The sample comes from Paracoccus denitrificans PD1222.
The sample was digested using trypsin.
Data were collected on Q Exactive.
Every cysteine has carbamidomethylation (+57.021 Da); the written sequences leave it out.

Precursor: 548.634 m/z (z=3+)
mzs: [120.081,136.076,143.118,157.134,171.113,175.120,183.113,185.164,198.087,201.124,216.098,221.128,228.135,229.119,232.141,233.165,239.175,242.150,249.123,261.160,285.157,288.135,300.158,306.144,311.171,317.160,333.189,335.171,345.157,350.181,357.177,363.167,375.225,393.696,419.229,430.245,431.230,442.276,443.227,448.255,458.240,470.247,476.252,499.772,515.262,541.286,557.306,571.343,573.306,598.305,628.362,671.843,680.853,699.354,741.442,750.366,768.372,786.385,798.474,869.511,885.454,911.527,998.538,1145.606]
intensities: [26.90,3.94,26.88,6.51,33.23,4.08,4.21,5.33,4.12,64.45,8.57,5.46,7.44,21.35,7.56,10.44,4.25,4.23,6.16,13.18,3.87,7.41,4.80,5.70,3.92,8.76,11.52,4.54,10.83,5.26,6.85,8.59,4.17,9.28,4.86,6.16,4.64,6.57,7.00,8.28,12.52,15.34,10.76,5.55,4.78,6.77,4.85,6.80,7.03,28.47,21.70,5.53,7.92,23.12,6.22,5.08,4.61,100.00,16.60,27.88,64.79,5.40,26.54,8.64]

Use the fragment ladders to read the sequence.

Precursor m/z 548.634, charge 3+, neutral mass 1642.880 Da.

y ladder, starting at 19.018 for water plus a proton, read from the C-terminus:
y1 175.120: +156.102 = R
y2 232.141: +57.021 = G
y3 333.189: +101.048 = T
y4 470.247: +137.058 = H
y5 541.286: +71.039 = A
y6 598.305: +57.019 = G
y7 699.354: +101.049 = T
y8 786.385: +87.031 = S
y9 885.454: +99.069 = V
y10 998.538: +113.084 = L/I
y11 1145.606: +147.068 = F
Beyond the last y ion, up to the whole peptide (MH+): 498.28 = an unassigned stretch

So far the sequence reads [498.28]FLVSTGAHTGR, with masses in place of the unread parts. Mass does not tell L from I, so L stands for either.

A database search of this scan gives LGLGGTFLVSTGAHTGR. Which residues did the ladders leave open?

498.28: LGLGGT, 498.280 by calculation
The peptide's calculated mass is 1642.879 Da.

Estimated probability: 0.99
Ions assigned: 120.081 F immonium; 143.118 a2; 171.113 b2; 175.120 y1; 198.087 internal-GGT-H2O; 216.098 internal-GGT; 221.128 internal-TF-CO; 228.135 internal-GLG; 232.141 y2; 233.165 internal-FL-CO; 249.123 internal-TF; 261.160 internal-FL; 285.157 internal-GLGG; 288.135 internal-GTF-H2O; 306.144 internal-GTF; 333.189 y3; 350.181 y7++; 363.167 internal-GGTF; 393.696 y8++; 419.229 internal-GTFL; 443.227 y9++; 470.247 y4; 499.772 y10++; 541.286 y5; 573.306 y11++; 598.305 y6; 671.843 y14-H2O++; 680.853 y14++; 699.354 y7; 768.372 y8-H2O; 786.385 y8; 885.454 y9; 998.538 y10; 1145.606 y11